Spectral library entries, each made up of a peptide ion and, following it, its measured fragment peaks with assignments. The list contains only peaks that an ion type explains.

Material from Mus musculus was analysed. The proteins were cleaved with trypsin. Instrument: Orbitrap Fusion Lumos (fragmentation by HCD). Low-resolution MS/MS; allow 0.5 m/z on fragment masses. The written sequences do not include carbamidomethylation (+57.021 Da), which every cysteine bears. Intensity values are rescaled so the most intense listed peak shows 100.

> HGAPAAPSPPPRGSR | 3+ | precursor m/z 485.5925
195.03	26	b2
248.09	15	b3-H2O
266.12	22	b3
476.00	27	y9²⁺
479.63	53	precursor-H2O³⁺
505.20	5	b6
511.28	7	y10²⁺
547.04	8	y11²⁺
595.55	100	y12²⁺
630.92	23	y13²⁺
659.49	54	y14²⁺
933.52	2	y9-NH3
950.42	4	y9
951.51	1	y9 13C
Confidence: 0.99

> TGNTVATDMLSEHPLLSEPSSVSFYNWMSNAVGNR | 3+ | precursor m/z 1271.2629
136.17	7	imm Y
175.11	13	y1
255.03	7	b3-H2O
273.18	27	b3
289.09	9	y2
329.13	10	y3-NH3
346.12	100	y3
356.19	41	b4-H2O
374.12	53	b4
427.22	19	y4-H2O
445.25	47	y4
455.15	71	b5-H2O
473.13	42	b5
474.21	18	b5 13C
516.30	24	y5
517.24	9	y5 13C
526.28	29	b6-H2O
544.28	17	b6
628.31	13	b7-NH3
630.34	23	y6
631.41	9	y6 13C
645.26	7	b7
656.57	8	y11²⁺
717.35	60	y7
718.39	25	y7 13C
742.49	7	b8-H2O
760.38	16	b8
773.45	10	y13²⁺
831.41	18	y8-NH3
848.40	56	y8
849.41	25	y8 13C
940.17	21	b18-H2O²⁺
958.65	67	y17²⁺
1004.42	12	b10
1034.45	48	y9
1035.44	25	y9 13C
1041.39	14	b20²⁺
1066.54	20	y19²⁺
1075.64	13	b21-H2O²⁺
1134.27	14	b22²⁺
1148.54	51	y10
1149.58	42	y10 13C
1296.91	24	y23²⁺
1311.52	49	y11
1312.52	42	y11 13C
1333.13	14	b25²⁺
1357.73	12	b13
1404.92	55	y25²⁺
1458.62	14	y12
1461.51	23	y26²⁺
1526.86	25	y27²⁺
1545.67	35	y13
1546.69	21	y13 13C
1584.46	19	y28²⁺
1635.06	37	y29²⁺
1670.14	16	y30²⁺
1720.07	17	y31²⁺
1897.88	11	y17-H2O
Confidence: 0.99

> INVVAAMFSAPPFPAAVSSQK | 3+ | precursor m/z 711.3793
120.25	6	imm F
129.09	6	y1-H2O
147.06	4	y1
228.09	12	b2
327.27	6	b3
394.20	7	y8²⁺
449.19	4	y4
564.99	100	y11²⁺
568.38	8	b6
619.44	4	y6
699.46	6	b7
787.46	16	y8
788.40	8	y8 13C
934.48	4	y9
986.49	3	b10-H2O
1031.49	19	y10
1032.57	11	y10 13C
1128.59	26	y11
1129.60	17	y11 13C
1286.73	1	y13
1287.63	1	y13 13C
Confidence: 0.99